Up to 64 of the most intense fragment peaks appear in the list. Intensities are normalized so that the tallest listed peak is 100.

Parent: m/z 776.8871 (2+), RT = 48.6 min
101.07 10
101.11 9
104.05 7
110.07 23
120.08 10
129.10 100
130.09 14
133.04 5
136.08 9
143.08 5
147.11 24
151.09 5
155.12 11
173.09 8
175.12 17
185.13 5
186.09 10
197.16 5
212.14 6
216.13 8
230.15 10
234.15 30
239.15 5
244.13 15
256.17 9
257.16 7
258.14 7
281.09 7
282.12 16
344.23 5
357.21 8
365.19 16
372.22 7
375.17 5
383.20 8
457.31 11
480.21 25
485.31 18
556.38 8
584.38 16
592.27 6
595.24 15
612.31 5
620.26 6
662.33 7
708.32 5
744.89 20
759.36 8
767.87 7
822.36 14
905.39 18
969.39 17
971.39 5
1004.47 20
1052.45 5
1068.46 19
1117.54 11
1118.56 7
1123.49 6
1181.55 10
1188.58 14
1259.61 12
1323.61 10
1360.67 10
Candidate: KTAALVM[+15.9949]NIDDMSK (prob. 0.99)
Formula: C64H113N17O23S2 | Calculated monoisotopic mass: 1551.7637 Da | Precursor error: -2.6 ppm | Matched intensity: 66% | Backbone bonds with an ion: 11 of 13
Ions assigned: a1 = 101.11, immonium M = 104.05, y1-H2O = 129.10, y1-NH3 = 130.09, y1 = 147.11, b2-H2O = 212.14, y2-H2O = 216.13, b2 = 230.15, y2 = 234.15, int(TAA) = 244.13, int(AAL) = 256.17, a4 = 344.23, int(TAAL) = 357.21, y3 = 365.19, b4 = 372.22, int(M[+15.9949]NI) = 375.17, a5 = 457.31, y4 = 480.21, b5 = 485.31, a6 = 556.38, b6 = 584.38, y5 = 595.24, y6 = 708.32, precursor-CH4SO 2+ = 744.89, precursor-H2O 2+ = 767.87, y7 = 822.36, y8 = 969.39, y9-CH4SO = 1004.47, y9 = 1068.46, y10 = 1181.55, b11 = 1188.58, y12 = 1323.61, y13-CH4SO = 1360.67

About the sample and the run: Digested with trypsin. Spectra from Q Exactive HF, fragmentation method HCD.